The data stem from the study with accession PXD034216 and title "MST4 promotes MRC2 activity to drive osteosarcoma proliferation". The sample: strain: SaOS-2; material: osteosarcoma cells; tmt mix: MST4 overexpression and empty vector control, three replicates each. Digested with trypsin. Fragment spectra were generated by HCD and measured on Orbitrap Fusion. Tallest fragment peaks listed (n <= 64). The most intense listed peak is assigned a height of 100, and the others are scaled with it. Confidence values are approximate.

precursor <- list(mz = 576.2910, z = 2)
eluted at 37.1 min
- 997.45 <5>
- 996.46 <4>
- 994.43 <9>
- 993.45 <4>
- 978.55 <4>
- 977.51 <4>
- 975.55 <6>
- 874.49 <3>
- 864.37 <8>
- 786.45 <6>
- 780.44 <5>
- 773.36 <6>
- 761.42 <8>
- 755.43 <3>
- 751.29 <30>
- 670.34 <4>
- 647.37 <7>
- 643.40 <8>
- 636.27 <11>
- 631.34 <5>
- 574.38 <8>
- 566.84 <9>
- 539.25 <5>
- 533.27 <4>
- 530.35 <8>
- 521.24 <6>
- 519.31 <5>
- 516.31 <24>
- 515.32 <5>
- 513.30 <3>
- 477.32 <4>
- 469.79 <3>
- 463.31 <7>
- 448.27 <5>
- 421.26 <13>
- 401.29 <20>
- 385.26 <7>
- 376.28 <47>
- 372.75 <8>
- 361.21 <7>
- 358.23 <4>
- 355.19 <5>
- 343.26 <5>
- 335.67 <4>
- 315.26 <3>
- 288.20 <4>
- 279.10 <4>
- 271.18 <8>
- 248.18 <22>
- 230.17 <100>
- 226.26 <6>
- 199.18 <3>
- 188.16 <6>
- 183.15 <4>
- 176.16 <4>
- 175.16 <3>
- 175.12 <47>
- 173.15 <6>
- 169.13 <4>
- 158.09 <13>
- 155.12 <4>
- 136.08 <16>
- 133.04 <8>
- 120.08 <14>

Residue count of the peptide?
7 residues long.

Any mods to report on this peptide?
Yes. Present: a TMT 6/10/11-plex tag on the N-terminus, carbamidomethylation on C2 and deamidation on N3.

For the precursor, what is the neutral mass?
By the relation M = (m/z − 1.00728) × 2, M is 1150.567 Da.

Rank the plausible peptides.
- [TMT6plex]-MC[Carbamidomethyl]N[Deamidated]DLLR | 99%

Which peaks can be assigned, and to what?
- Imm-C(cam), 133.04
- y1-17, 158.09
- y1, 175.12
- intact tag, 230.17
- y2-17, 271.18
- y2, 288.20
- b1, 361.21
- y3, 401.29
- y4, 516.31
- b2, 521.24
- y5, 631.34
- b3, 636.27
- b4, 751.29
- y6-18, 773.36
- b5, 864.37

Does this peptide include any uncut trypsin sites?
There are none.

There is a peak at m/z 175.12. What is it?
It is y1 at m/z 175.12: the last residue (R), charge 1+.